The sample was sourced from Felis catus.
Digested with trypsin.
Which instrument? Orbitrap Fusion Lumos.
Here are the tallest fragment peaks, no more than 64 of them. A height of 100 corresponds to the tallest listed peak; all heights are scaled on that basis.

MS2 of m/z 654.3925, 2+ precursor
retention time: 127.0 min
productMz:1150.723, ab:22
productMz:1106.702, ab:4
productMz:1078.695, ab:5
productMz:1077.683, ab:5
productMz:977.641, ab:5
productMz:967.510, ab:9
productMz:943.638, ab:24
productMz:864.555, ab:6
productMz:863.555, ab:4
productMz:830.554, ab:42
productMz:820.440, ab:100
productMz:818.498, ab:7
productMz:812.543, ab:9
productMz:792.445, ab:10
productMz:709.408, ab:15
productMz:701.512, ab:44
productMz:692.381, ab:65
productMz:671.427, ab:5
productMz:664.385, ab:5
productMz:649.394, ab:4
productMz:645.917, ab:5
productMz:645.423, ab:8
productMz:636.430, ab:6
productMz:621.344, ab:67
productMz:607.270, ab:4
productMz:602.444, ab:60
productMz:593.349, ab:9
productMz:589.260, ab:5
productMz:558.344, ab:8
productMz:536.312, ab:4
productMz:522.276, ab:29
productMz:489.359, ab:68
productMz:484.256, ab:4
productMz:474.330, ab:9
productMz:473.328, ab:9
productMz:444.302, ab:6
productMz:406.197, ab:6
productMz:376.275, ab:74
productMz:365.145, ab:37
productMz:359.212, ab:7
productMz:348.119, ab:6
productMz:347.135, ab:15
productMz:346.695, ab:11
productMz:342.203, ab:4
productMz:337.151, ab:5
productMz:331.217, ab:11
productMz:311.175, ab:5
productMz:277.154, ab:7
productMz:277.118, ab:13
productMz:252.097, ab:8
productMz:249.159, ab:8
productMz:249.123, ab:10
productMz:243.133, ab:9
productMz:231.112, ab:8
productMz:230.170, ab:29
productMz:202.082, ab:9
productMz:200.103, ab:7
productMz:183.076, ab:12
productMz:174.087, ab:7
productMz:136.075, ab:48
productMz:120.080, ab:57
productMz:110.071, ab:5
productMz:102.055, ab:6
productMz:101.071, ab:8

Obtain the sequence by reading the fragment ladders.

A neutral mass of 1306.770 Da follows from the precursor at m/z 654.3925 with charge 2+.

Starting from water plus a proton (19.018), the y series reads from the C-terminus:
y1 376.275: +357.257 = K(+229.16)
y2 489.359: +113.084 = L/I
y3 602.444: +113.085 = L/I
y4 701.512: +99.068 = V
y5 830.554: +129.042 = E
y6 943.638: +113.084 = L/I
y7 1106.702: +163.064 = Y
From the final y ion to the full peptide (MH+): 201.08 = a gap, perhaps N + S

b series, read from the N-terminus, starting from a proton (1.007):
b2 202.082: +201.075 = a gap, perhaps N + S
b3 365.145: +163.063 = Y
b5 607.270: +242.125 = a gap, perhaps E + L/I

Sequence with mass gaps: [201.075 Da]YLEVLLK(tmt). Each L may be isoleucine.

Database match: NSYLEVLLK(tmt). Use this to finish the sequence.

201.075 Da is NS, whose residues add up to 201.075.
Its calculated mass is 1306.770 Da, and the precursor gives 1306.770.

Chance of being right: 0.99
Annotation: 102.06 (imm. E) | 136.08 (imm. Y) | 174.09 (a(2)+) | 202.08 (b(2)+) | 230.17 (tag ion) | 243.13 (int(LE)) | 249.16 (int(YL-CO)) | 277.15 (int(YL)) | 337.15 (a(3)+) | 342.20 (int(LEV)) | 347.14 (b(3)-H2O+) | 348.12 (b(3)-NH3+) | 365.15 (b(3)+) | 376.28 (y(1)+) | 406.20 (int(YLE)) | 489.36 (y(2)+) | 589.26 (b(5)-H2O+) | 602.44 (y(3)+) | 607.27 (b(5)+) | 701.51 (y(4)+) | 812.54 (y(5)-H2O+) | 830.55 (y(5)+) | 943.64 (y(6)+) | 1106.70 (y(7)+)